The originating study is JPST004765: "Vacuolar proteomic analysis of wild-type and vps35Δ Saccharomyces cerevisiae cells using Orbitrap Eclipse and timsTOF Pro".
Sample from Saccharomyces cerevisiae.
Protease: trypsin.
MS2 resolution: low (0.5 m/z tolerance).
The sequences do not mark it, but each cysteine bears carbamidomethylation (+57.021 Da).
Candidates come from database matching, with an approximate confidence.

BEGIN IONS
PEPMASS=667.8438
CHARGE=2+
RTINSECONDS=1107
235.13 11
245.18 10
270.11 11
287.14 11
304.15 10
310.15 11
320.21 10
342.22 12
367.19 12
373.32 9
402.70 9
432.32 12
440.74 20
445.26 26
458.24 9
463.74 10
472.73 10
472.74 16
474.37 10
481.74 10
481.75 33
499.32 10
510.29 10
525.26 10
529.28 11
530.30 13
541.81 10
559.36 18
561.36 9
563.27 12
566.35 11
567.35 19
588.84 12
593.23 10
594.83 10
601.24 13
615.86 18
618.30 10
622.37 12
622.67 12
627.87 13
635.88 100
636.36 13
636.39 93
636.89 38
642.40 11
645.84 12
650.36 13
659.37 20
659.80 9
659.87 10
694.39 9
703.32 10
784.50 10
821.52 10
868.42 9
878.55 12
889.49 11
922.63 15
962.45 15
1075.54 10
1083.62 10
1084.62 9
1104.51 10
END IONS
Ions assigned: 373.32 y3 +LLK; 474.37 y4 +T; 1083.62 y9; 367.19 b3 +HND; 601.24 b5 +SM[Oxidation]; 962.45 b8 +FLT; 481.75 b8(2+); 1075.54 b9 +L; 235.13 b2-NH3
Interpretation: HNDSM[Oxidation]FLTLLK (0.90)
Mods: oxidation on M5
Formula: C59H95N15O18S
Monoisotopic mass: 1333.6700 Da
Explained intensity: 13%
Bond coverage: 6 of 10
Protein match: Vacuole morphology and inheritance protein 14 (VAC14, Q06708)
Organism: Saccharomyces cerevisiae
Measured neutral mass: 1333.673 Da